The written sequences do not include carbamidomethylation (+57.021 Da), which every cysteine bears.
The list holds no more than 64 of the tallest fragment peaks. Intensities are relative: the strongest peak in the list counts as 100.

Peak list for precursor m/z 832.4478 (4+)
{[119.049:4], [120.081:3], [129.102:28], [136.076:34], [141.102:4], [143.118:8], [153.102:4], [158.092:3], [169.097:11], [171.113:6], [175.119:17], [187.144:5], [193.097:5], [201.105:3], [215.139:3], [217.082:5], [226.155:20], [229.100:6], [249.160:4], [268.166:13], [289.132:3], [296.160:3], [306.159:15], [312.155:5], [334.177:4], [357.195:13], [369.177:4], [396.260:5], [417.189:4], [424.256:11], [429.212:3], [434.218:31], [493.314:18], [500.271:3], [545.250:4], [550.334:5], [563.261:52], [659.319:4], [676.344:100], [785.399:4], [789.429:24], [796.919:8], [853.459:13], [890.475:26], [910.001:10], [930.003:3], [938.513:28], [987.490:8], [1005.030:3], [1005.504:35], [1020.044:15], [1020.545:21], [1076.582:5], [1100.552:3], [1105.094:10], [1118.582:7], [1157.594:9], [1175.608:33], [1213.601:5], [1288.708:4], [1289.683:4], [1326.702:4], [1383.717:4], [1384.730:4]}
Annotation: 136.076 Y immonium, 141.102 int. PA-CO, 143.118 int. AV-CO, 153.102 b3-H2O++, 158.092 y1-NH3, 169.097 int. PA, 171.113 int. AV, 175.119 y1, 187.144 int. TI-CO, 201.105 int. PM-CO, 215.139 int. TI, 217.082 int. DT, 226.155 b2, 229.100 int. PM, 268.166 int. PAV, 289.132 y2-NH3, 306.159 y2, 334.177 int. LGY, 357.195 int. PMK, 396.260 int. KPAV, 417.189 y3-NH3, 429.212 int. INSN, 434.218 y3, 493.314 b5, 545.250 y4-H2O, 563.261 y4, 659.319 y5-NH3, 676.344 y5, 789.429 y6, 796.919 b15++, 853.459 b16++, 890.475 y7, 910.001 b17++, 930.003 b18-NH3++, 938.513 b18++, 987.490 y8-H2O, 1005.504 y8, 1020.044 b19++, 1020.545 b19++ isotope, 1076.582 b20++, 1105.094 b21++, 1118.582 y9, 1157.594 y10-H2O, 1175.608 y10
Leading candidate: PKPAVPMKPMSINSNLLGYIGIDTIIEQMR (near certain, 98%)
Mods: none | Elemental formula: C148H248N38O42S3 | Calculated mass: 3325.7600 Da | Precursor mass error: +0.6 ppm | Matched intensity: 86% | Species: Homo sapiens | Observed mass: 3325.762 Da | Order taken from the database: P1-K2, P3-V5, P6-N15

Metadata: Source species: Homo sapiens. The sample was digested using trypsin. The method of fragmentation was HCD.